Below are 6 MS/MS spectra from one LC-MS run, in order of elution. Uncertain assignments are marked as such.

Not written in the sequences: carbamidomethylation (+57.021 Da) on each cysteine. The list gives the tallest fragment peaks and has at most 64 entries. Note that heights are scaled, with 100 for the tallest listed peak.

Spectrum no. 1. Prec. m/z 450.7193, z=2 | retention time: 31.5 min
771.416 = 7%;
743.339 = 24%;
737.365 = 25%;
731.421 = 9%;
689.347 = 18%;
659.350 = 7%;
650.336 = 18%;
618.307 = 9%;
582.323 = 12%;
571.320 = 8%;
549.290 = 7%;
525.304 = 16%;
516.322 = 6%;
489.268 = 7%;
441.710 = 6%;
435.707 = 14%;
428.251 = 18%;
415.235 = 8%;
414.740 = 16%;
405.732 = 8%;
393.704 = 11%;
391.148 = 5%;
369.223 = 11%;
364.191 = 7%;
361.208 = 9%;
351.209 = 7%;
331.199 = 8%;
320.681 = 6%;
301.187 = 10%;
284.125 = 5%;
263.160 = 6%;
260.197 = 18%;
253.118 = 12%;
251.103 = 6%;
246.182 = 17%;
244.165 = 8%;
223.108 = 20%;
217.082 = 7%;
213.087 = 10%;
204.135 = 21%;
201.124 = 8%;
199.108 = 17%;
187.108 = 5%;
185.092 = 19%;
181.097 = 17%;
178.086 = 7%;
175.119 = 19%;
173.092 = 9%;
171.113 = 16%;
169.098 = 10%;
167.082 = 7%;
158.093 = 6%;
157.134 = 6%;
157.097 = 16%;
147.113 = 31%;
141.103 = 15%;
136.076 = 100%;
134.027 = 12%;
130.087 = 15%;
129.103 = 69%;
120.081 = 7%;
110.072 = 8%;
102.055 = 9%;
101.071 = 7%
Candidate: YSTSSDIK (prob. 0.98)
Calculated mass: 899.4236 Da | Backbone bonds with an ion: 5 of 7
Fragment assignments:
y1-H2O: 129.103
y1-NH3: 130.087
Imm-Y: 136.076
y1: 147.113
a2: 223.108
b2: 251.103
y2: 260.197
int TSSD: 391.148
parent-H2O(2+): 441.710
y5: 549.290
y6: 650.336
y7: 737.365

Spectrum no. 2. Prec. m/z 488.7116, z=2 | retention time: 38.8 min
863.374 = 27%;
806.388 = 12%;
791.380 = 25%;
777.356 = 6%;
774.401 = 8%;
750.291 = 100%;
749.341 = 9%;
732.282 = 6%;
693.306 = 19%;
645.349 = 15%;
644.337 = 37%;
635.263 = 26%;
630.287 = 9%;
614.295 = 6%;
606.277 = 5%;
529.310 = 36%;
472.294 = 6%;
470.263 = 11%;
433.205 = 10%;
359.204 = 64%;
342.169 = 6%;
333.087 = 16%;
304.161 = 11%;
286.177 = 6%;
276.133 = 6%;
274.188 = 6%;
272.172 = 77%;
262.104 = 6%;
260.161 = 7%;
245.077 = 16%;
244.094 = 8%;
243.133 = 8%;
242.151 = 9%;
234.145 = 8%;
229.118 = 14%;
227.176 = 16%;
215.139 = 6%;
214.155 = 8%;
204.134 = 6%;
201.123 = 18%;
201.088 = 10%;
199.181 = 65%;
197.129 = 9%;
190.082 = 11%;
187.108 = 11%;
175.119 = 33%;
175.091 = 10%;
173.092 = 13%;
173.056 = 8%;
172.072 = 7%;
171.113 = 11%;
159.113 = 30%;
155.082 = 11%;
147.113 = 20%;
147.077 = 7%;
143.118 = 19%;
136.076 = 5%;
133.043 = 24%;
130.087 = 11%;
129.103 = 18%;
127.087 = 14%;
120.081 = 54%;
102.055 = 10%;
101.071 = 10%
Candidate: DGCN(deam)GIPSR (prob. 0.99)
Calculated mass: 975.4080 Da | Backbone bonds with an ion: 6 of 8
Fragment assignments:
Imm-C(cam): 133.043
b2: 173.056
y1: 175.119
b3: 333.087
y3: 359.204
y4: 472.294
y5: 529.310
y6: 644.337

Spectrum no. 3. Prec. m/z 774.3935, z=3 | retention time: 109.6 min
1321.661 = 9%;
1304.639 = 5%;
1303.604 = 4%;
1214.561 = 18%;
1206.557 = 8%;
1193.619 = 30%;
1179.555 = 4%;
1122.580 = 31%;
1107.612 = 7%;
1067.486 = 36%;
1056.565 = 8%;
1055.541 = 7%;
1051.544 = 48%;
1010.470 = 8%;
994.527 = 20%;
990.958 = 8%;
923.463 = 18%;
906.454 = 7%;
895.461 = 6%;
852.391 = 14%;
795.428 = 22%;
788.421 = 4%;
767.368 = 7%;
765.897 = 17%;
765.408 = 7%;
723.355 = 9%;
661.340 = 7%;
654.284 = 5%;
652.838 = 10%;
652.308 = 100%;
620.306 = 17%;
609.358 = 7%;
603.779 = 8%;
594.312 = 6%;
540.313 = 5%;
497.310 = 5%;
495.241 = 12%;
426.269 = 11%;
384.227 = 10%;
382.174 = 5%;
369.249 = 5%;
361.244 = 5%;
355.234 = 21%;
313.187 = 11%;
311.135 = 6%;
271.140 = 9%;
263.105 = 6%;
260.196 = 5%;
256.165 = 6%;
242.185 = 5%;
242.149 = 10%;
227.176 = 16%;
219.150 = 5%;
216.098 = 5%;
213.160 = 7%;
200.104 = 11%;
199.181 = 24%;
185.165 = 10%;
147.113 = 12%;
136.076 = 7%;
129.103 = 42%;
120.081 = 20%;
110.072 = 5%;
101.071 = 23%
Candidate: VLKPPGGGSSNLFGSAEEVSSSSK (prob. 0.90)
Calculated mass: 2320.1547 Da | Backbone bonds with an ion: 11 of 23
Fragment assignments:
Imm-F: 120.081
y1-H2O: 129.103
y1: 147.113
a2: 185.165
b2: 213.160
int GSA: 216.098
y5: 495.241
y6: 594.312
y7: 723.355
y8: 852.391
y21(2+): 990.958
b11: 994.527
y10: 1010.470
y11: 1067.486
b12: 1107.612
y12: 1214.561

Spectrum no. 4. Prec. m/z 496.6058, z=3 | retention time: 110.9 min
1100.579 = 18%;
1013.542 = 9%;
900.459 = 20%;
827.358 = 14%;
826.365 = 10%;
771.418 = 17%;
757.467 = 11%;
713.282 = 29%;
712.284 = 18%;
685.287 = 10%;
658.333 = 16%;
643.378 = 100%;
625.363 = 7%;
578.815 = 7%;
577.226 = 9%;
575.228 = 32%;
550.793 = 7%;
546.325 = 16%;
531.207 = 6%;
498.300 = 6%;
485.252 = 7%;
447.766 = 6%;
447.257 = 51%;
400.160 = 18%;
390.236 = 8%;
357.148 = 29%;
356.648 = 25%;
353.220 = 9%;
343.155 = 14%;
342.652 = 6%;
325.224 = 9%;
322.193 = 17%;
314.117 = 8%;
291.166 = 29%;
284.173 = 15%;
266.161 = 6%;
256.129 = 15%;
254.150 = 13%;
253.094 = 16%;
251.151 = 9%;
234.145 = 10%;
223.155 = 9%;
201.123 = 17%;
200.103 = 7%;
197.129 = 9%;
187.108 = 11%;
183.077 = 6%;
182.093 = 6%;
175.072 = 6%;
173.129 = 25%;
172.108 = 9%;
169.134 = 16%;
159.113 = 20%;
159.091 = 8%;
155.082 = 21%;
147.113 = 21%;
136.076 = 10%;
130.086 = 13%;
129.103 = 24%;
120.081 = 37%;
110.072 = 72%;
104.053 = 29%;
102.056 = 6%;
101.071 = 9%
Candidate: ISSVSLELCTLHK selected as M+1 (prob. 0.99)
Calculated mass: 1485.7861 Da | Backbone bonds with an ion: 9 of 12 | Species: Gallus gallus
Fragment assignments:
Imm-E: 102.056
Imm-H: 110.072
y1-H2O: 129.103
y1-NH3: 130.086
y1: 147.113
a2: 173.129
b2: 201.123
y2-H2O: 266.161
y2: 284.173
y4: 498.300
y9(2+): 550.793
y5: 658.333
y6: 771.418
y7: 900.459
y8: 1013.542
y9: 1100.579

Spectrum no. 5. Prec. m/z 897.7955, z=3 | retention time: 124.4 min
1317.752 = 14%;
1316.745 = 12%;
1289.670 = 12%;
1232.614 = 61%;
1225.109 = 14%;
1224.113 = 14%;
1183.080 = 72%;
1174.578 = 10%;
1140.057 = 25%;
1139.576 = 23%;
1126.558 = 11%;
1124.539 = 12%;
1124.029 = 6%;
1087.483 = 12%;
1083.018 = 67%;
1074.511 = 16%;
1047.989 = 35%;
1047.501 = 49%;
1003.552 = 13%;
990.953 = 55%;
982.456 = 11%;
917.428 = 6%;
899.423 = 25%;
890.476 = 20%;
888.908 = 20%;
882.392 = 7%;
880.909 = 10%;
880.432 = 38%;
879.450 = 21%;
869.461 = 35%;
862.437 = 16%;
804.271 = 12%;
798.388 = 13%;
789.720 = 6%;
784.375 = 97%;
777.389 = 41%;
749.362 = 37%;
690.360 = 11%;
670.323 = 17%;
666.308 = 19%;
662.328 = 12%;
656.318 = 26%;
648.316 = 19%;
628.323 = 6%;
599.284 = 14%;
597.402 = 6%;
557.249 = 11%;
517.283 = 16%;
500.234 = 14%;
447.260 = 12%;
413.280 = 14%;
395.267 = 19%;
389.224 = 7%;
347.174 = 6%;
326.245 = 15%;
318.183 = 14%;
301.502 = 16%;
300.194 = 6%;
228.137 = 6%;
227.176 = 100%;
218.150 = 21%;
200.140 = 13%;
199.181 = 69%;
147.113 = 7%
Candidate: LLVSLALGNRDEGPENLTQAHEDAK selected as M+1 (prob. 0.50) / ILVSLALGNRDEGPENLTQAHEDAK selected as M+1 (prob. 0.50)
Fragment assignments (first sequence):
y1: 147.113
a2: 199.181
y2-H2O: 200.140
y2: 218.150
b2: 227.176
int NL: 228.137
int LVS: 300.194
b3: 326.245
b4-H2O: 395.267
b4: 413.280
b6: 597.402
y5: 599.284
y6: 670.323
y7: 798.388
y8-NH3: 882.392
y8: 899.423
y18-NH3(2+): 982.456
y18(2+): 990.953
y19(2+): 1047.501
y20-NH3(2+): 1074.511
y20(2+): 1083.018
y10: 1126.558
y21(2+): 1139.576
y22-NH3(2+): 1174.578
y22(2+): 1183.080
y23-NH3(2+): 1224.113
y23(2+): 1232.614

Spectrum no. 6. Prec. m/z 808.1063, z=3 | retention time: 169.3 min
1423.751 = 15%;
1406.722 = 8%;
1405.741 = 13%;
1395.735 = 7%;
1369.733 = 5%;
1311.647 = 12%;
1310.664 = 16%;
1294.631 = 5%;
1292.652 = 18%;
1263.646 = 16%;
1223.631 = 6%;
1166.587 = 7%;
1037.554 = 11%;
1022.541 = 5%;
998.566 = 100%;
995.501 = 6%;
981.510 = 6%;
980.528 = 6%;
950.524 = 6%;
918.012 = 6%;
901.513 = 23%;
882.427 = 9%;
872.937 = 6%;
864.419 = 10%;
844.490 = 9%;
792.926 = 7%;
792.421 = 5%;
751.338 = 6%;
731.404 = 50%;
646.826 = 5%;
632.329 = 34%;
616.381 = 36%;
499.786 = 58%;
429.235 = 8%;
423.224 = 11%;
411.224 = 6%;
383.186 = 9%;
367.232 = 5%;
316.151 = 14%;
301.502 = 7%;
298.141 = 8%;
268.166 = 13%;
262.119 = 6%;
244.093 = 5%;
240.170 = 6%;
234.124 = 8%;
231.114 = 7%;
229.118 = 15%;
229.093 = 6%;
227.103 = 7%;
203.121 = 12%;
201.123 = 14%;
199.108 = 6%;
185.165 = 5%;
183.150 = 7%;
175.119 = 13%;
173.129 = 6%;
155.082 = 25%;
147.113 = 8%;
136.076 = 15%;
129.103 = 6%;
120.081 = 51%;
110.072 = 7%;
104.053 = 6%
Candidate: IDSILVTHAGTDSLPGIN(deam)SLLQR selected as M+1 (prob. 0.90)
Calculated mass: 2420.2911 Da | Backbone bonds with an ion: 11 of 22 | Species: Gallus gallus
Fragment assignments:
Imm-H: 110.072
int PG: 155.082
y1: 175.119
a2: 201.123
b2: 229.118
int LPG: 268.166
b3-H2O: 298.141
b3: 316.151
b4-H2O: 411.224
b4: 429.235
y9(2+): 499.786
y5: 616.381
b13-H2O(2+): 646.826
y6: 731.404
y7: 844.490
y8: 901.513
y9: 998.566
b12: 1223.631
b13-H2O: 1292.652
b13: 1310.664
b14-H2O: 1405.741
b14: 1423.751

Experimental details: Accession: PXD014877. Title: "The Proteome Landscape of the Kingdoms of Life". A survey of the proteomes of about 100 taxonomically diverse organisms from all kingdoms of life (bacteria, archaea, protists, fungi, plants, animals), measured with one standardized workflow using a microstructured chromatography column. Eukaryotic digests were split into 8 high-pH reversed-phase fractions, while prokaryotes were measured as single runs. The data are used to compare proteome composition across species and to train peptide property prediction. Sample conditions: organism: Gallus gallus; fraction: high-pH fraction 7. Enzymatic digestion was performed using trypsin. Instrument used: Q Exactive. Fragmentation used: HCD.